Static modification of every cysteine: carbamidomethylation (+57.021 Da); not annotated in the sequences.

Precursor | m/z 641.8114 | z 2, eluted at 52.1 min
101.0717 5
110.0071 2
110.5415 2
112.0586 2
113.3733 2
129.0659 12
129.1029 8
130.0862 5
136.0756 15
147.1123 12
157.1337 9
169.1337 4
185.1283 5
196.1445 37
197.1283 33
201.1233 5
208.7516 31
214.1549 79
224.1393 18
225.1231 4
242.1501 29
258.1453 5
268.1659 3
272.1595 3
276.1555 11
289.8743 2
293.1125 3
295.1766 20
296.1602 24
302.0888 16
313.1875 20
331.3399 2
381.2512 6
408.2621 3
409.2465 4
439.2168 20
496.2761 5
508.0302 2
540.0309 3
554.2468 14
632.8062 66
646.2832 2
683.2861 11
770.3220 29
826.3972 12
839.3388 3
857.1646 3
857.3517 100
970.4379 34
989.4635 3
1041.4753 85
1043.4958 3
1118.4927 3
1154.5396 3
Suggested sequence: QIALSSEDYEK
Estimated probability: 99%
Mods: none
Chemical formula: C55H87N13O22
Calculated monoisotopic mass: 1281.6089 Da
Error: -0.5 ppm
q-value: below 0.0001
Taxon: Liquorilactobacillus hordei
Observed mass: 1281.608 Da
Ion assignments:
857.3517 y7
1041.4753 y9
214.1549 a2
632.8062 parent-H2O++
970.4379 y8
770.3220 y6
242.1501 b2
296.1602 b3-NH3
439.2168 y3
295.1766 b3-H2O
313.1875 b3
224.1393 b2-H2O
136.0756 immonium Y
554.2468 y4
147.1123 y1
826.3972 b8-H2O
276.1555 y2
683.2861 y5
157.1337 IA-CO internal
129.1029 y1-H2O
130.0862 y1-NH3
258.1453 y2-H2O
185.1283 IA internal
496.2761 b5-NH3
201.1233 LS internal
101.0717 a1
225.1231 b2-NH3
409.2465 b4-NH3
272.1595 ALS internal
408.2621 b4-H2O
839.3388 y7-H2O
989.4635 b9-H2O
1118.4927 b10-H2O
293.1125 YE internal

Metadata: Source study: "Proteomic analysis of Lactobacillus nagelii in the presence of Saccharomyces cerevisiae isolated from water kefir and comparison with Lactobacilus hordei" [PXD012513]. Conditions of this sample: organism: Liquorilactobacillus hordei; strain: TMW 1.1822; material: whole culture cells; treatment: none (single culture); time: 10 hour; medium: water kefir medium. The peptides result from digestion with trypsin. Data were collected with HCD fragmentation on Q Exactive HF.